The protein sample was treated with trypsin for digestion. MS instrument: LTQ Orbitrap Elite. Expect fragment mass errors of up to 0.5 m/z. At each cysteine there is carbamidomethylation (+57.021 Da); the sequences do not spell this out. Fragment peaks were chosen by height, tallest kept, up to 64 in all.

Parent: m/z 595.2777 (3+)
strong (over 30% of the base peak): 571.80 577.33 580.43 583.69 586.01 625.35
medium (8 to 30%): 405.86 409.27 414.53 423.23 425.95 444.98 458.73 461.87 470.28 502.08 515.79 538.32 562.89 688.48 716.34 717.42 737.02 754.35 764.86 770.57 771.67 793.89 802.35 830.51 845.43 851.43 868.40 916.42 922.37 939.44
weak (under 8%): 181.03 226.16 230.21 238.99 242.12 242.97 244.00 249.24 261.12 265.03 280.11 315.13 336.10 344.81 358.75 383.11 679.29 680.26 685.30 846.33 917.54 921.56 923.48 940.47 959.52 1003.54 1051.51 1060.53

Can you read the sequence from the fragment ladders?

Precursor: m/z 595.2777; charge: 3+; neutral mass: 1782.811 Da.

y ions read from the C-terminal end; the starting point is water plus a proton (19.018):
y? 181.03: +162.01 = residues left unassigned
y? 280.11: +99.08 = V
y? 409.27: +129.16 = E
y? 538.32: +129.05 = E
y? 625.35: +87.03 = S
y? 754.35: +129.00 = E
y? 868.40: +114.05 = N
y? 939.44: +71.04 = A
From the last y ion to the intact peptide (MH+): 844.38 = residues left unassigned

b series read N-terminus first; origin at a proton (1.007):
b2 238.99: +237.98 = a gap that fits H + T (order open)
b? 716.34: +477.35 = residues left unassigned
b? 845.43: +129.09 = E
b? 916.42: +70.99 = A

So far the sequence reads {237.98}{477.35}EANESEEV{162.01}, with masses in place of the unread parts.

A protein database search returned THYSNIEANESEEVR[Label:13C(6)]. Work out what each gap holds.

TH weighs 238.107, for the gap of 237.98.
YSNI weighs 477.222, for the gap of 477.35.
R[Label:13C(6)] weighs 162.121, for the gap of 162.01.
Its calculated mass is 1782.812 Da, and the precursor gives 1782.811.

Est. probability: 0.99
Identified fragments:
580.43: b10 2+
625.35: y5
845.43: b7
716.34: b6
538.32: y4
423.23: b7 2+
458.73: b8 2+
409.27: y3
868.40: y7
802.35: b14 2+
470.28: y8 2+
754.35: y6
939.44: y8
916.42: b8
688.48: b12 2+
515.79: b9 2+
717.42: b6 13C
851.43: y7-NH3
846.33: b7 13C
181.03: y1
358.75: b6 2+
679.29: b12-H2O 2+
280.11: y2
1051.51: y9-NH3
917.54: b8 13C
940.47: y8 13C
238.99: b2